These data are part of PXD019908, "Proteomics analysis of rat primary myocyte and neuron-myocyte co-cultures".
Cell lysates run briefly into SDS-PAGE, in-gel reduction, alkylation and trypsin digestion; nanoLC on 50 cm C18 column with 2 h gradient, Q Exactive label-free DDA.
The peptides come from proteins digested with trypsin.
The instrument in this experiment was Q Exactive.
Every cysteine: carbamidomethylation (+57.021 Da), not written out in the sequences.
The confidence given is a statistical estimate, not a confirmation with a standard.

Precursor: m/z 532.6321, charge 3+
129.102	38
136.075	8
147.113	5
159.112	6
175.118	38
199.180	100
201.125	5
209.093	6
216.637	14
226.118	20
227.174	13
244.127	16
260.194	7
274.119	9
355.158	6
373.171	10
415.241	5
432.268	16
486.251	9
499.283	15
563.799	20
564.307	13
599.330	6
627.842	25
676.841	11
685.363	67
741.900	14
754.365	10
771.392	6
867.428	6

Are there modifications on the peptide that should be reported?
No, none.

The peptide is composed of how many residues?
Residue count: 13.

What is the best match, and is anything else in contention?
LIDKEIISHDTRR (99%)

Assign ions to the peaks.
{"y_1 +R": 175.118, "y_3 +TR": 432.268, "y_3^2": 216.637, "y_6 +SHD": 771.392, "y_8^2 +II": 499.283, "y_9^2 +E": 563.799, "y_10^2 +K": 627.842, "y_11^2 +D": 685.363, "y_12^2 +I": 741.900, "b_2 +LI": 227.174, "b_5 +DKE": 599.330, "y_3-NH3": 415.241, "y_6-NH3": 754.365, "y_7-NH3": 867.428, "y_11-NH3^2": 676.841, "a_2": 199.180, "DK internal": 244.127, "DKE-H2O internal": 355.158, "DKE internal": 373.171, "IDKE internal": 486.251}

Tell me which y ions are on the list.
y1, y3, y6, y8, y9, y10, y11 and y12.

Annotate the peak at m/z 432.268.
m/z 432.268 represents y_3, namely the last 3 residues (TRR), charge 1+.

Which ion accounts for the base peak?
That's a_2 at m/z 199.180, in other words the first 2 residues (LI), charge 1+, minus CO.

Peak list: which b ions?
b2 and b5.